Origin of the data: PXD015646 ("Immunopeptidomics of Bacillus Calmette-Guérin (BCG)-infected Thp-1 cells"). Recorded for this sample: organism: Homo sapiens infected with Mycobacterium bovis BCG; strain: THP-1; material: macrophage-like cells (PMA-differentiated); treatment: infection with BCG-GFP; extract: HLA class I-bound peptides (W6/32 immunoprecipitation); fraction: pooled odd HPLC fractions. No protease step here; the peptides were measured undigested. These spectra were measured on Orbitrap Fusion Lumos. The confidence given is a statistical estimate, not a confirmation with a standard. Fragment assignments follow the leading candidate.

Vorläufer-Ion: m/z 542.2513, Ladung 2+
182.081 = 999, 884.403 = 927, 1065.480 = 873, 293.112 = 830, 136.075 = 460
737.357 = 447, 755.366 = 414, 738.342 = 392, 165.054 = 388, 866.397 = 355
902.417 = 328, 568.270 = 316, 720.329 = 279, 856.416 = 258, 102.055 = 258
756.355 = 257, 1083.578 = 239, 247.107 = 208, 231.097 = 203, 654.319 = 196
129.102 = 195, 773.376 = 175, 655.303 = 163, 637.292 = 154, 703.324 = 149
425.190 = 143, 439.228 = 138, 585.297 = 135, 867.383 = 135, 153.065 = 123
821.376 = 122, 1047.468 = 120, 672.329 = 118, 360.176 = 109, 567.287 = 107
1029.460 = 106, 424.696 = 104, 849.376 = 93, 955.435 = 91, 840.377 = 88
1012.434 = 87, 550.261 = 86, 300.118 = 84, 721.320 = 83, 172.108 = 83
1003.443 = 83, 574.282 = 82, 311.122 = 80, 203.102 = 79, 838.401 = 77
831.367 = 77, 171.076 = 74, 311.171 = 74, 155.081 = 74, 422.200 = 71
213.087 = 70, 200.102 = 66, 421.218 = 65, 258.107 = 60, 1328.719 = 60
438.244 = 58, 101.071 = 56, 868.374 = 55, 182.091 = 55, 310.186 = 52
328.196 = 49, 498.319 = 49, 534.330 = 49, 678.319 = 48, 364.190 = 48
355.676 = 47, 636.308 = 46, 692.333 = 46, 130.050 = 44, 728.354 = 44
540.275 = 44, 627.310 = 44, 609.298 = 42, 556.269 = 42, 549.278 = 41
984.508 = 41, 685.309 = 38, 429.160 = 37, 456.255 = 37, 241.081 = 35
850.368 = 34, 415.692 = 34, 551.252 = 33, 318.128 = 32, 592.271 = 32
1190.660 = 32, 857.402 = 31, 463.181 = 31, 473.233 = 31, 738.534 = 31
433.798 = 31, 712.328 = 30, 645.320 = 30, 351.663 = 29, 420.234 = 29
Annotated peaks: a1 at 101.071, imm. E at 102.055, imm. Y at 136.075, a2 at 172.108, y1 at 182.081, b2-H2O at 182.091, b2 at 200.102, internal TE-CO at 203.102, internal TE-H2O at 213.087, internal TE at 231.097, internal QE at 258.107, y2-H2O at 293.112, internal EST-H2O at 300.118, b3-H2O at 310.186, y2 at 311.122, b3-NH3 at 311.171, internal EST at 318.128, b3 at 328.196, b4-H2O at 438.244, b4-NH3 at 439.228, b4 at 456.255, internal KQES at 473.233, b5-H2O at 567.287, b5-NH3 at 568.270, b5 at 585.297, b6-H2O at 654.319, b6-NH3 at 655.303, b6 at 672.329, b7-H2O at 755.366, b7-NH3 at 756.355, b7 at 773.376, y7 at 884.403, b8 at 902.417, y8 at 955.435
What it could be:
  QAKQESTEY	99%
Theoretical neutral mass: 1082.4880 Da
Precursor mass error: +0.0 ppm
Share of listed intensity explained: 49%
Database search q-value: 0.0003
Source protein: Vimentin (VIM, P08670)
Protein positions: 311-319
Observed mass: 1082.488 Da